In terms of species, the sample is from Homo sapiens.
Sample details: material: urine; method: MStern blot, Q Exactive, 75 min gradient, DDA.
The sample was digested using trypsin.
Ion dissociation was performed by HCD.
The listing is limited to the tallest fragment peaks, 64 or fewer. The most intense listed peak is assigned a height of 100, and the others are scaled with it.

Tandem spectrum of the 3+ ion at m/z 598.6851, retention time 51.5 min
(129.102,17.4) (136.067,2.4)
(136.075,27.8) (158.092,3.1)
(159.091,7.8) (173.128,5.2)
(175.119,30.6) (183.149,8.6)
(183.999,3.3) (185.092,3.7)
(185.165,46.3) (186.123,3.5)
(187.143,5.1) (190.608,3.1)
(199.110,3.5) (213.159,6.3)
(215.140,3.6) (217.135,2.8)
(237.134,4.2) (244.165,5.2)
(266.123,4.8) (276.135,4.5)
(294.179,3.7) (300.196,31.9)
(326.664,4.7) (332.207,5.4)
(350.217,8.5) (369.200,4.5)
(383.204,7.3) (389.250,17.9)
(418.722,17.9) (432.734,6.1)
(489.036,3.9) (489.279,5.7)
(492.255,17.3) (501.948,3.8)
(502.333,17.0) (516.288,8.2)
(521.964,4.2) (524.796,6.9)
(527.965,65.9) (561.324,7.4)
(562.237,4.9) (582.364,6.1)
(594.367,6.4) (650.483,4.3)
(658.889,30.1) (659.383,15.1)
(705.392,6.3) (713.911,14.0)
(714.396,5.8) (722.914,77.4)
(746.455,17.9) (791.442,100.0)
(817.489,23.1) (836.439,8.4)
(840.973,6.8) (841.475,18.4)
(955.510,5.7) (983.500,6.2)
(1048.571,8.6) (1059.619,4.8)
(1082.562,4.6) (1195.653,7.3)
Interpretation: LVHQERTLAFPLTIR
Assignment confidence: 99%
Elemental formula: C82H136N24O21 | Mass error: +1.3 ppm | Cleavages seen: 12 of 14 | Source protein: Endothelial protein C receptor (PROCR, Q9UNN8) | Taxon: Homo sapiens | Residues the ladder does not order: R6-T7, T13-I14
What each peak is:
(129.102,17.4)[?] (136.067,2.4)[?]
(136.075,27.8)[?] (158.092,3.1)[y1-NH3]
(159.091,7.8)[?] (173.128,5.2)[?]
(175.119,30.6)[y1] (183.149,8.6)[?]
(183.999,3.3)[?] (185.092,3.7)[?]
(185.165,46.3)[a2] (186.123,3.5)[y3-H2O^2+]
(187.143,5.1)[internal TL-CO] (190.608,3.1)[?]
(199.110,3.5)[?] (213.159,6.3)[b2]
(215.140,3.6)[internal TL] (217.135,2.8)[?]
(237.134,4.2)[internal VH] (244.165,5.2)[?]
(266.123,4.8)[internal HQ] (276.135,4.5)[?]
(294.179,3.7)[?] (300.196,31.9)[y5^2+]
(326.664,4.7)[?] (332.207,5.4)[b3-H2O]
(350.217,8.5)[b3] (369.200,4.5)[?]
(383.204,7.3)[?] (389.250,17.9)[y3]
(418.722,17.9)[?] (432.734,6.1)[b7^2+]
(489.036,3.9)[?] (489.279,5.7)[b8^2+]
(492.255,17.3)[?] (501.948,3.8)[?]
(502.333,17.0)[y4] (516.288,8.2)[b9-NH3^2+]
(521.964,4.2)[?] (524.796,6.9)[b9^2+]
(527.965,65.9)[y13^3+] (561.324,7.4)[?]
(562.237,4.9)[?] (582.364,6.1)[y5-NH3]
(594.367,6.4)[y10^2+] (650.483,4.3)[?]
(658.889,30.1)[y11^2+] (659.383,15.1)[?]
(705.392,6.3)[?] (713.911,14.0)[y12-H2O^2+]
(714.396,5.8)[y12-NH3^2+] (722.914,77.4)[y12^2+]
(746.455,17.9)[y6] (791.442,100.0)[y13^2+]
(817.489,23.1)[y7] (836.439,8.4)[?]
(840.973,6.8)[y14^2+] (841.475,18.4)[?]
(955.510,5.7)[?] (983.500,6.2)[?]
(1048.571,8.6)[?] (1059.619,4.8)[?]
(1082.562,4.6)[?] (1195.653,7.3)[b10]